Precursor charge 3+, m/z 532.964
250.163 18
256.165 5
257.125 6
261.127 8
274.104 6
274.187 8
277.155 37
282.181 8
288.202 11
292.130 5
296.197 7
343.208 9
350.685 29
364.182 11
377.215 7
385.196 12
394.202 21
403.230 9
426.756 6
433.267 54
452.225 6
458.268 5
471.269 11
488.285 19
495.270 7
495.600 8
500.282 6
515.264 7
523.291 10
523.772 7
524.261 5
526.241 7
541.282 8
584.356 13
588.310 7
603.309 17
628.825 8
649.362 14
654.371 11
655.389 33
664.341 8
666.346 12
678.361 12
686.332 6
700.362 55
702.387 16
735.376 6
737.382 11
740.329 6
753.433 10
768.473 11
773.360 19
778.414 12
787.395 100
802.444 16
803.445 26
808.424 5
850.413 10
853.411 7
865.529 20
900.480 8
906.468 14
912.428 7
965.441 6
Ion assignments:
b(5)++: 250.16
b(9)-H2O++: 471.27
y(14)+++: 495.27
y(14)+++ 13C: 495.60
y(12)++: 628.83
y(13)++: 678.36
y(8)-NH3: 853.41
Best candidate: LKVTGDLTMHGVTKP
Estimated confidence: 40%

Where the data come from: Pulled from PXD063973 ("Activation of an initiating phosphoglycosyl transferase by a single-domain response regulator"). Species: Myxococcus xanthus DK 1622. Sample details: strain: DK1622 background; material: cells. Proteins were proteolysed with trypsin. Fragment spectra were generated by HCD and measured on Orbitrap Exploris 480.